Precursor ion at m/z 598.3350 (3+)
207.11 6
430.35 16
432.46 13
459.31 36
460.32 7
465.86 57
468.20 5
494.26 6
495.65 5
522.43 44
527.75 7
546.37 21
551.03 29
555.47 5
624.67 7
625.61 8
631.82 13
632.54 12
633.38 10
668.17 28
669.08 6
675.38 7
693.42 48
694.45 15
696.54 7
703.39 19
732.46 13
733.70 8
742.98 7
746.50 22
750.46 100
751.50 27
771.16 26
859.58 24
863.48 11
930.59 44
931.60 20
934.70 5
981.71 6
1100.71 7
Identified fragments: 459.31: y4; 546.37: y5 +S; 693.42: y6 +F; 750.46: y7 +G; 863.48: y8 +I; 432.46: y8++; 934.70: y9 +A; 746.50: b7; 859.58: b8 +L; 430.35: b8++; 930.59: b9 +A; 465.86: b9++; 522.43: b10++ +I; 1100.71: b11 +G; 551.03: b11++; 624.67: b12++ +F; 668.17: b13++ +S; 675.38: y6-H2O; 732.46: y7-H2O; 771.16: y15-H2O++; 207.11: a2; 460.32: y4 13C; 694.45: y6 13C; 751.50: y7 13C; 931.60: b9 13C
Suggested sequence: YAADLVILAIGFSPNTK
Match probability: 99%
Elemental formula: C84H133N19O24 | Error: +3.4 ppm | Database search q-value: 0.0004 | Protein match: NADH oxidase (NOxase) (nox, Q601A3) | Species: Mesomycoplasma hyopneumoniae | Measured neutral mass: 1791.983 Da | Stretches of unproven order: Y1-I7, P14-K17

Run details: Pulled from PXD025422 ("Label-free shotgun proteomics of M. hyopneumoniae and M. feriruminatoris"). Species in the dataset: Mesomycoplasma hyopneumoniae 232 and Mycoplasma feriruminatoris. The sample: strain: 232; material: cells; medium: Hayflick medium without glucose with 0.5% sodium pyruvate; time: 48 h growth. Digestion enzyme: trypsin. Fragmentation was carried out by CID, with LTQ Orbitrap Velos as the instrument. Fragments were measured at unit resolution, so match them within 0.5 m/z.